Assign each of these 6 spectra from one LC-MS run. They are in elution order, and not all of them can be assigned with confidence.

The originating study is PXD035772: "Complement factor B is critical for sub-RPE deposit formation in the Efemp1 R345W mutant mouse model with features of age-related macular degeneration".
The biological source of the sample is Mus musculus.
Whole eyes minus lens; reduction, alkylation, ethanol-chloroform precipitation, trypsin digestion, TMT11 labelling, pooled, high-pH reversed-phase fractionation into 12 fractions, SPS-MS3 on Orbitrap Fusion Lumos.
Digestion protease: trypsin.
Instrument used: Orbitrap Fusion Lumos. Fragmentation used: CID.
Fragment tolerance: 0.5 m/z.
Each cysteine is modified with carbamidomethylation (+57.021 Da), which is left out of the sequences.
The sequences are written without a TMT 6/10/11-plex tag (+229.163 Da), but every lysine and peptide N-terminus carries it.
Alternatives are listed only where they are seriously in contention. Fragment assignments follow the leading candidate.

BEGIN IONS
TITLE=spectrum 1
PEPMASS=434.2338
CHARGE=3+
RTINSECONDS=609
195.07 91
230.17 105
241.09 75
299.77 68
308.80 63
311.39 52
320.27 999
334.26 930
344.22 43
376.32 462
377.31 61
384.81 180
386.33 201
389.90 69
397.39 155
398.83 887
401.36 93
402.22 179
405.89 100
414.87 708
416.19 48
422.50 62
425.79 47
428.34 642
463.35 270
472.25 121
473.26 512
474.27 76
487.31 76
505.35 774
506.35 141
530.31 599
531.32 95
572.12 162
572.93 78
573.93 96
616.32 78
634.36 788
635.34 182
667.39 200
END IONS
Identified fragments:
334.26 b4++
344.22 b1
376.32 y1
386.33 y4++
389.90 b5-H2O++
398.83 b5++
405.89 y5-H2O++
414.87 y5++
428.34 p-H2O+++
463.35 b6++
473.26 b2
474.27 b2 isotope
487.31 y2-H2O
505.35 y2
506.35 y2 isotope
530.31 b3
531.32 b3 isotope
616.32 y3-H2O
634.36 y3
635.34 y3 isotope
667.39 b4
Matches:
#1 NEGHEEK 99%
Modifications: only the fixed ones | Explained intensity: 74% | Protein match: Microtubule-associated protein 6 (Map6, Q7TSJ2) | Protein's organism: Mus musculus | Residues the ladder does not order: none

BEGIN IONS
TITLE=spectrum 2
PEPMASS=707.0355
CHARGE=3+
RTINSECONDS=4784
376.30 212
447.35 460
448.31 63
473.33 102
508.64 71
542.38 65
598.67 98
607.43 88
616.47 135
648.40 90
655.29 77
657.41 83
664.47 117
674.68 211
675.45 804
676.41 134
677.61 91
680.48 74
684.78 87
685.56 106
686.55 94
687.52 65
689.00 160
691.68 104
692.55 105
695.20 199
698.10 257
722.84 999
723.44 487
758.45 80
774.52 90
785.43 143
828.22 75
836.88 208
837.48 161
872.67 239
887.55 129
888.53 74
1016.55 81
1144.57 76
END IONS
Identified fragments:
376.30 y1
447.35 y2
448.31 y2 isotope
508.64 b7++
542.38 y3-H2O
607.43 b9-H2O++
616.47 b9++
657.41 y4-H2O
664.47 b10-H2O++
675.45 y4
676.41 y4 isotope
722.84 b11++
758.45 b5
774.52 y5
836.88 b13++
872.67 b14++ or y14-H2O++
887.55 b6
1016.55 b7
1144.57 b8
Matches:
#1 QAEEAEEQSNVN(+0.98)LAK 90%
#2 QAEEAEEQSN(+0.98)VNLAK 5%
Modifications: deamidation on N12 | Explained intensity: 59% | Residues the ladder does not order: Q1-A5, N12-L13

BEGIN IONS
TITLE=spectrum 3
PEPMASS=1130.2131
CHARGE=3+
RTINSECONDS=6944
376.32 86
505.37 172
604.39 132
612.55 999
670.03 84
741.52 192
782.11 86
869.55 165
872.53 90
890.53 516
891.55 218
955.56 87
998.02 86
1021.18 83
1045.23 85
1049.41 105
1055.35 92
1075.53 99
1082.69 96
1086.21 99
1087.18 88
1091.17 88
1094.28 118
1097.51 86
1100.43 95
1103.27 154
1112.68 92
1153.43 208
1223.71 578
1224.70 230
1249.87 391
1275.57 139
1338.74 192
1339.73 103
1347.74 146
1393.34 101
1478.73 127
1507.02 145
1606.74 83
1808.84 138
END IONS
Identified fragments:
376.32 y1
505.37 y2
604.39 y3
612.55 y9++
670.03 y10++
741.52 y4
782.11 y20+++
869.55 y6
872.53 b6-H2O
890.53 b6
955.56 y16++
1021.18 y17++
1223.71 y9
1224.70 y9 isotope
1249.87 y22++
1338.74 y10
1339.73 y10 isotope
1347.74 b11
1478.73 b12
1507.02 b27++
1606.74 b14
1808.84 b16
Matches:
#1 EITTSEPGSSEMGASDQLDPQEGAHVEK at M+1 90%
Modifications: only the fixed ones | Explained intensity: 70% | Protein match: Golgi-specific brefeldin A-resistance guanine nucleotide exchange factor 1 (Gbf1, Q6DFZ1) | Protein's organism: Mus musculus | Residues the ladder does not order: E1-E6, P7-G8, S9-E11, G13-A14, S15-D16, Q17-L18, P20-E22, G23-A24

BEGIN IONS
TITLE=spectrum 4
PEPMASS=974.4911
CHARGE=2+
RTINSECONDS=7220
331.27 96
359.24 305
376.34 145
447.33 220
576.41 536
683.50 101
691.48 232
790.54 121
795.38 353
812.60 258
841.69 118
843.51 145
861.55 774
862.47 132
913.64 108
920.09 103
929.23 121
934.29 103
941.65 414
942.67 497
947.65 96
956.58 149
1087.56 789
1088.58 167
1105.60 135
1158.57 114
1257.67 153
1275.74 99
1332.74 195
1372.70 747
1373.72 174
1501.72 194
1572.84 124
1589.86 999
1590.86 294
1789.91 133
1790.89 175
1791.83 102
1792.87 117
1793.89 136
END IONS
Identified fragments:
331.27 a1
359.24 b1
376.34 y1
447.33 y2
576.41 y3
691.48 y4
790.54 y5
795.38 y13++
843.51 b6
861.55 y6
862.47 y6 isotope
1087.56 b8
1105.60 y8
1158.57 b9
1257.67 b10
1275.74 y10
1332.74 y11
1372.70 b11
1373.72 b11 isotope
1501.72 b12
1572.84 b13 or y13-NH3
1589.86 y13
1590.86 y13 isotope
Matches:
#1 EPCGGLEDAVN(+0.98)EAK 99%
Modifications: deamidation on N11 | Explained intensity: 71% | Protein match: Collagen alpha-1(VI) chain (Col6a1, Q04857) | Protein's organism: Mus musculus | Residues the ladder does not order: P2-C3, G5-L6, E7-D8

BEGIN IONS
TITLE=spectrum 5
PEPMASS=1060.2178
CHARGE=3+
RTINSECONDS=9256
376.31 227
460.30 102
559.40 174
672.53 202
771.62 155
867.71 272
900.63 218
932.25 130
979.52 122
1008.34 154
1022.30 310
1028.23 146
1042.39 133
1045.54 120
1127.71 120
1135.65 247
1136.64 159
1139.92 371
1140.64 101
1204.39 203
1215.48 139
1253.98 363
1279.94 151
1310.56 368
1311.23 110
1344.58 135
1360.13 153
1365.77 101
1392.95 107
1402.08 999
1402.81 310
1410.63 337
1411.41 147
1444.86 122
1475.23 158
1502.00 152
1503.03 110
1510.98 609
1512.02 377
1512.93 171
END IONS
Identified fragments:
376.31 y1
460.30 b2
559.40 b3
672.53 b4
771.62 b5
867.71 y13++
900.63 b6
932.25 y14++
979.52 y6
1022.30 b16++
1135.65 y8
1136.64 y8 isotope
1139.92 y18++
1204.39 y19++
1215.48 b20++
1253.98 y20++
1279.94 b21++
1310.56 y21++
1344.58 b22++
1360.13 y22++
1365.77 y10
1392.95 b23-H2O++
1402.08 b23++
1410.63 y23++
1444.86 b11
Matches:
#1 ETVIVEGQTEEIRVTEGVTEEEDK at M+1 60%
#2 ETVIVEGQ(+0.98)TEEIRVTEGVTEEEDK 35%
Protein match: Neurofilament heavy polypeptide (Nefh, P19246) | Protein's organism: Mus musculus

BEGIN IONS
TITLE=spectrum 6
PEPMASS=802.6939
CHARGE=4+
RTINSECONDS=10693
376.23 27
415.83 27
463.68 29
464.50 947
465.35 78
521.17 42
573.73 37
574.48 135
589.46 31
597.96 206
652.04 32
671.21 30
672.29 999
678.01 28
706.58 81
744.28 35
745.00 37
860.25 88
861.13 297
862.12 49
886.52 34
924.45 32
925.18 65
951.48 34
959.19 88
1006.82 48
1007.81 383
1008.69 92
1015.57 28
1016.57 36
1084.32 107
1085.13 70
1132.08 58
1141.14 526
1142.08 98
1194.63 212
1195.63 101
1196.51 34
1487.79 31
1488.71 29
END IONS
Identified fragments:
376.23 y1
574.48 y13+++
597.96 b9++
672.29 y16+++
678.01 y9++
706.58 y10++
744.28 b12++
861.13 y13++
951.48 b7
959.19 y15++
1007.81 y16++
1194.63 b9
1195.63 b9 isotope
1487.79 b12
1488.71 b12 isotope
Matches:
#1 SLFSSAENEPPVPLVGNW(+3.99)RPPQPVK 35%